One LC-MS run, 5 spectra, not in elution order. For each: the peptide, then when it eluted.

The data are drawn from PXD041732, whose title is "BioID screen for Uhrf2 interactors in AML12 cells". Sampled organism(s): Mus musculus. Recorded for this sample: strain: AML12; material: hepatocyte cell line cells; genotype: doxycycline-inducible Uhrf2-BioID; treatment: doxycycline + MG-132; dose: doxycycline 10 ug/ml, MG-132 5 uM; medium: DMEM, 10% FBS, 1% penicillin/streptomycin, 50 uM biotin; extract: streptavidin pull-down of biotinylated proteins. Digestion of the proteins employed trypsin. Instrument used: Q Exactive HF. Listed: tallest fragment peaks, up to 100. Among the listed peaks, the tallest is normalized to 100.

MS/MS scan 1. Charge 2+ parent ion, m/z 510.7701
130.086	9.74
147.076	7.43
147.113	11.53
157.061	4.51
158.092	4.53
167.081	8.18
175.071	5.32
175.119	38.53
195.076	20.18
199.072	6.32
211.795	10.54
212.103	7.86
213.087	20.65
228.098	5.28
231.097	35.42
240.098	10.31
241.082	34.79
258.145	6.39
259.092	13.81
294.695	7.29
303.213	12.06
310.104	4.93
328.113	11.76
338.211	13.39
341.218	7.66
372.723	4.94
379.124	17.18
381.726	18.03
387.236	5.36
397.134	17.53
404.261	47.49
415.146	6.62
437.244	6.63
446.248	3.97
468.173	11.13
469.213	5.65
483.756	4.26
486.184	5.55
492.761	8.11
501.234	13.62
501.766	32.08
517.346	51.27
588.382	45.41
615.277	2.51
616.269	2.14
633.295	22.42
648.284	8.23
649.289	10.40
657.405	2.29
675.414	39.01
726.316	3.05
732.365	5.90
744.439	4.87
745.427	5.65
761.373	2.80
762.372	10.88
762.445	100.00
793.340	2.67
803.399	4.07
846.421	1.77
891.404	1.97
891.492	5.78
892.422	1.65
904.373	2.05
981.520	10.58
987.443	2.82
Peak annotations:
175.119 y1
303.213 y2
404.261 y3
517.346 y4
588.382 y5
294.695 y5^2
675.414 y6
338.211 y6^2
762.445 y7
381.726 y7^2
891.492 y8
446.248 y8^2
259.092 b2
846.421 b8
158.092 y1-NH3
387.236 y3-NH3
657.405 y6-H2O
744.439 y7-H2O
372.723 y7-H2O^2
437.244 y8-H2O^2
241.082 b2-H2O
328.113 b3-H2O
415.146 b4-H2O
486.184 b5-H2O
231.097 a2
501.766 precursor-H2O^2
147.076 int. SS-CO
157.061 int. SS-H2O
175.071 int. SS
Likeliest peptide: EESSALTKR (high)
Elution time: 18.0 minutes

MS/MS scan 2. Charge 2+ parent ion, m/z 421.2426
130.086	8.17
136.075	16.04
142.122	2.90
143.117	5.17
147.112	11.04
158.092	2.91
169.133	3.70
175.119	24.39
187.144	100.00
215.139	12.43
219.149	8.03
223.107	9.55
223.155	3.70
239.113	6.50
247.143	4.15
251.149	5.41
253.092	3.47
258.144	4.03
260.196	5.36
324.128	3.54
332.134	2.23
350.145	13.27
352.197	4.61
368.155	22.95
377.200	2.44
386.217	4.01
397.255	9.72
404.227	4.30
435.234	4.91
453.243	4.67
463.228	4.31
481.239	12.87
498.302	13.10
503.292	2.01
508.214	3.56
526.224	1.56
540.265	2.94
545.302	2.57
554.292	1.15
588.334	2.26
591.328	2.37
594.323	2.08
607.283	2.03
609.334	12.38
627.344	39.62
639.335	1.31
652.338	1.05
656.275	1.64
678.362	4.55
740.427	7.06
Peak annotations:
147.112 y1
260.196 y2
397.255 y3
498.302 y4
627.344 y5
740.427 y6
215.139 b2
130.086 y1-NH3
609.334 y5-H2O
187.144 a2
223.155 int. HI-CO
239.113 int. TH
251.149 int. HI
350.145 int. ETH-H2O
352.197 int. THI
368.155 int. ETH
481.239 int. LETH
Likeliest peptide: TLETHIK (high)
Probably co-isolated: ESHTAVVYTEK [z=3] - y3 377.200, b5 526.224, y4 540.265, y5 639.335
Elution time: 25.3 minutes

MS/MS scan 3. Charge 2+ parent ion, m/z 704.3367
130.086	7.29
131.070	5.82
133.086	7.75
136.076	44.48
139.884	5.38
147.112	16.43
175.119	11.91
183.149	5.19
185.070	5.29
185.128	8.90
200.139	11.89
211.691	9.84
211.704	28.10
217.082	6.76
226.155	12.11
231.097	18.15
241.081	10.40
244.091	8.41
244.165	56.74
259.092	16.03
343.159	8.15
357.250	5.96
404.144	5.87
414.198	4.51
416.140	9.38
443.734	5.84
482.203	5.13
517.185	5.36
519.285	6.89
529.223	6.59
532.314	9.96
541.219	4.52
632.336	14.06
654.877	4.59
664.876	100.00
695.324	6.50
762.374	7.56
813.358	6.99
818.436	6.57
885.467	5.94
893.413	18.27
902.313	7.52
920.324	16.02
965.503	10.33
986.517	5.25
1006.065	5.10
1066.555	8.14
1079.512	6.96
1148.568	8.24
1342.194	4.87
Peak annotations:
147.112 y1
244.165 y2
357.250 y3
885.467 y8
986.517 y9
259.092 b2
130.086 y1-NH3
226.155 y2-H2O
241.081 b2-H2O
404.144 b3-H2O
920.324 b8-H2O
231.097 a2
695.324 precursor-H2O^2
414.198 int. DNAL
416.140 int. DDNA
136.076 Y immonium
Likeliest peptide: EEYTDDNALIPK (high)
Elution time: 52.7 minutes

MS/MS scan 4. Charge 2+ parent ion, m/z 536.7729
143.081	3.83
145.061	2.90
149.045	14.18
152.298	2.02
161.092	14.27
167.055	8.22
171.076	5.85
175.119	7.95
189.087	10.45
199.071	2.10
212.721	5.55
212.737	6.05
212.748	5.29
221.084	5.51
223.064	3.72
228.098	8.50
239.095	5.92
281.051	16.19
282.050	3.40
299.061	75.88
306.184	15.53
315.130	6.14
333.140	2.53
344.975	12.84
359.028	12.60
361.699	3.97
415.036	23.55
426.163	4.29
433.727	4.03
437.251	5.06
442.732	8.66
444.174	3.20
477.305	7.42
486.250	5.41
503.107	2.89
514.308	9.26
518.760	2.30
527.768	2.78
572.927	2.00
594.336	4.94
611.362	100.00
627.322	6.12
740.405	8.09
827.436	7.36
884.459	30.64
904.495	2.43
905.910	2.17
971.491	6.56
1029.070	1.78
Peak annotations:
175.119 y1
514.308 y4
611.362 y5
306.184 y5^2
740.405 y6
827.436 y7
884.459 y8
442.732 y8^2
971.491 y9
486.250 y9^2
189.087 b2
333.140 b4
594.336 y5-NH3
361.699 y6-H2O^2
433.727 y8-H2O^2
171.076 b2-H2O
228.098 b3-H2O
315.130 b4-H2O
444.174 b5-H2O
161.092 a2
527.768 precursor-H2O^2
145.061 int. SG
437.251 int. PPNK
Likeliest peptide: TSGSEPPNKR (high)
Elution time: 14.6 minutes

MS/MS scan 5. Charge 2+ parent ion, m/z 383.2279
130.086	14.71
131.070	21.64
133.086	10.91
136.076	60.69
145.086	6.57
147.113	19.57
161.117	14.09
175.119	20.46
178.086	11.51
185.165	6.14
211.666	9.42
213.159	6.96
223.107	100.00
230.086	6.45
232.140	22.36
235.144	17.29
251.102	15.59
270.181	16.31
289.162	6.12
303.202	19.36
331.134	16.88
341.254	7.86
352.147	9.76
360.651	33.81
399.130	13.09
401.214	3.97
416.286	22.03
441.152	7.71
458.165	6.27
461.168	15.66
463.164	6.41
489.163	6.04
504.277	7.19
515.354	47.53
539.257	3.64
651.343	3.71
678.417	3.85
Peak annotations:
147.113 y1
303.202 y3
416.286 y4
515.354 y5
678.417 y6
251.102 b2
130.086 y1-NH3
223.107 a2
185.165 int. VL-CO
213.159 int. VL
270.181 int. VLG
136.076 Y immonium
Likeliest peptide: SYVLGVK (high)
Elution time: 42.1 minutes